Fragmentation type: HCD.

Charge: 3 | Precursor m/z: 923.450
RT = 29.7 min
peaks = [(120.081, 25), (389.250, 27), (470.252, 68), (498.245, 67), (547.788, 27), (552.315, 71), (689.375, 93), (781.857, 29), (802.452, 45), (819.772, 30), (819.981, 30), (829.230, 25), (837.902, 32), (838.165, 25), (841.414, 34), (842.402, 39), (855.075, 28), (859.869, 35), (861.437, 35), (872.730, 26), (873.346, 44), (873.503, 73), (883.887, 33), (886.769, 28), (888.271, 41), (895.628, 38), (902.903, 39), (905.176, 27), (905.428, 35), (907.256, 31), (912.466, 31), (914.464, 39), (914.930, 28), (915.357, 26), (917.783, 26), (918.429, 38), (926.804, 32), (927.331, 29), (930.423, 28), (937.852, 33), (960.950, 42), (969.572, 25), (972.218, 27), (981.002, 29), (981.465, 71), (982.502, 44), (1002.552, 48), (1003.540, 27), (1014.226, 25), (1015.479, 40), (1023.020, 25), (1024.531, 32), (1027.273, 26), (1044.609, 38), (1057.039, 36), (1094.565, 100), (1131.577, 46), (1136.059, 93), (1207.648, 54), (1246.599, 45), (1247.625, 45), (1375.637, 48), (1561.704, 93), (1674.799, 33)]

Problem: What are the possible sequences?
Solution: FVNHPQ[Deamidated]VSALLGEEDEEALHYLTR, probability 0.90

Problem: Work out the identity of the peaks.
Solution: 120.081 = imm. F | 389.250 = y3+ | 470.252 = a4+ | 498.245 = b4+ | 547.788 = b10++ | 552.315 = y4+ | 689.375 = y5+ | 802.452 = y6+ | 837.902 = y14++ | 841.414 = y22+++ | 873.503 = y7+ | 917.783 = p-NH3+++ | 981.465 = b9+ | 1002.552 = y8+ | 1023.020 = y18++ | 1094.565 = b10+ | 1131.577 = y9+ | 1136.059 = y20++ | 1207.648 = b11+ | 1246.599 = y10+ | 1247.625 = b12-NH3+ | 1375.637 = y11+ | 1561.704 = y13+ | 1674.799 = y14+